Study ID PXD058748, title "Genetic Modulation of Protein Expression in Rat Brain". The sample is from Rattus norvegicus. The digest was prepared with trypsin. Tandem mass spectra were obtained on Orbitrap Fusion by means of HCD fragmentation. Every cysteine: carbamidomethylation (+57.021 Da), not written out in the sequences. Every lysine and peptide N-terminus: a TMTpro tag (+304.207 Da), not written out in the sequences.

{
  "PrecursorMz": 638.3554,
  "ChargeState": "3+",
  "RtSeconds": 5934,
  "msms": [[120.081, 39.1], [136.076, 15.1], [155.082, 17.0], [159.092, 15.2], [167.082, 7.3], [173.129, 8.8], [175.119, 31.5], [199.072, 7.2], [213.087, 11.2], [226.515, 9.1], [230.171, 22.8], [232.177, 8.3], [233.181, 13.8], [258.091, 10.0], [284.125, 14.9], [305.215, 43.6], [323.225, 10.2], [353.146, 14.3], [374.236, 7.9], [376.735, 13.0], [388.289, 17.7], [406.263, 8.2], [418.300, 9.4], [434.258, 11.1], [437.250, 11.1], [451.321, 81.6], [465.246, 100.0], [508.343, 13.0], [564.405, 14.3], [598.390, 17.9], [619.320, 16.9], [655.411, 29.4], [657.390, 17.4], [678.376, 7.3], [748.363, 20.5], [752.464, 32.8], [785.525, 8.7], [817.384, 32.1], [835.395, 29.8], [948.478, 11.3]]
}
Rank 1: CPGESLVNPGFK (almost certain)
Theoretical neutral mass: 1912.0374 Da | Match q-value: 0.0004 | Order not shown by the fragments: P2-G3, V7-N8
Fragment ions: 465.246: b1, 451.321: y1, 305.215: cleaved tag, 120.081: imm F, 752.464: y4, 817.384: b5-H2O, 835.395: b5, 655.411: y3, 748.363: b4, 598.390: y2, 155.082: internal PG, 619.320: b3, 284.125: internal PGE, 376.735: y4^2+, 948.478: b6, 437.250: a1